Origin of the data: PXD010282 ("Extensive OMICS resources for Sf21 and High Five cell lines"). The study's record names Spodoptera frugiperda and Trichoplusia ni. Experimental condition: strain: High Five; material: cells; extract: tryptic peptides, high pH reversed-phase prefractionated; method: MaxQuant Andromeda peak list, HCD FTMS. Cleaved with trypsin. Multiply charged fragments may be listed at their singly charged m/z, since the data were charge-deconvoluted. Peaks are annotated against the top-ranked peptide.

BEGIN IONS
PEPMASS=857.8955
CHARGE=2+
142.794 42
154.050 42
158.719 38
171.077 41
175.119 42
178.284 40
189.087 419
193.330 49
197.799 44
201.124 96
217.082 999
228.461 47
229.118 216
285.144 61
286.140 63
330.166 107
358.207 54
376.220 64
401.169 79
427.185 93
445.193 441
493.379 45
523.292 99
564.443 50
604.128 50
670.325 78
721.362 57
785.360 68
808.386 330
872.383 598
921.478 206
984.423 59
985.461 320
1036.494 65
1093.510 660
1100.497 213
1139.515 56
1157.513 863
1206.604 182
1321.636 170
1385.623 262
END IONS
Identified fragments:
376.220  y3 +QTK
523.292  y4 +F
670.325  y5 +M[+15.9949]
785.360  y6 +D
872.383  y7 +S
985.461  y8 +I
1100.497  y9 +D
1157.513  y10 +G
1385.623  y12 +DL
217.082  b2 +SE
330.166  b3 +I
445.193  b4 +D
358.207  y3-H2O
808.386  y7-CH4SO
1036.494  y9-CH4SO
1093.510  y10-CH4SO
1139.515  y10-H2O
1206.604  y11-CH4SO
1321.636  y12-CH4SO
427.185  b4-H2O
189.087  a2
201.124  int IS
229.118  int ID
286.140  int DLG
401.169  int DLGD
Sequence: SEIDLGDISDM[+15.9949]FQTK [secure]
Bonds covered: 11 of 14
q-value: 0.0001
Species: Trichoplusia ni
Stretches of unproven order: S1-E2, Q13-K15